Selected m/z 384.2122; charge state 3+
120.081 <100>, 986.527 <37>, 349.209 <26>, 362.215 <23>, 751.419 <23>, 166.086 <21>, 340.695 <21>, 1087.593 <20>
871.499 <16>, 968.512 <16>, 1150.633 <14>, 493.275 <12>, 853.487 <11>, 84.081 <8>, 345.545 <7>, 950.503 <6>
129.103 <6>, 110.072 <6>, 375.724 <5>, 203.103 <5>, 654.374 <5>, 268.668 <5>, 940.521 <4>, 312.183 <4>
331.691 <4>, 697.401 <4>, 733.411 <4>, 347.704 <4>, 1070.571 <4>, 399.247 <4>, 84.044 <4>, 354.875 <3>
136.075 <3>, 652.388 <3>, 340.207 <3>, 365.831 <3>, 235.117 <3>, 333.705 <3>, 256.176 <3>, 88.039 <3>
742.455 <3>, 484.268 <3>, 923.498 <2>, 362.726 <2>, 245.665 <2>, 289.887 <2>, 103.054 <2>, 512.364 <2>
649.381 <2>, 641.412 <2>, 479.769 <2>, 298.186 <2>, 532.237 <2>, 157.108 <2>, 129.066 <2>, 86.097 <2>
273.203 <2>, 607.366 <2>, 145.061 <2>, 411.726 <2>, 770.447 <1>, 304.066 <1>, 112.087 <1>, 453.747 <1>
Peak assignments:
84.044  imm E-H2O
84.081  imm K-NH3
112.087  imm R-NH3
120.081  b2-NH3++
166.086  y1
256.176  b2
484.268  b8-H2O++
493.275  b8++
512.364  b4
641.412  b5
742.455  a6
770.447  b6
853.487  b7-H2O
871.499  b7
968.512  b8-NH3
Best hit: RVKKEETNF
Assignment confidence: 0.99
Error: +0.5 ppm
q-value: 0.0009
From protein: Zinc finger protein 445 (ZNF445, P59923)
Organism: Homo sapiens
Neutral mass: 1149.615 Da

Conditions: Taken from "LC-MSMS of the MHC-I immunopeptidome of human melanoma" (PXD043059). organism=Homo sapiens. Digestion: none; peptides measured without protease treatment. The experiment used orbitrap as its mass spectrometer.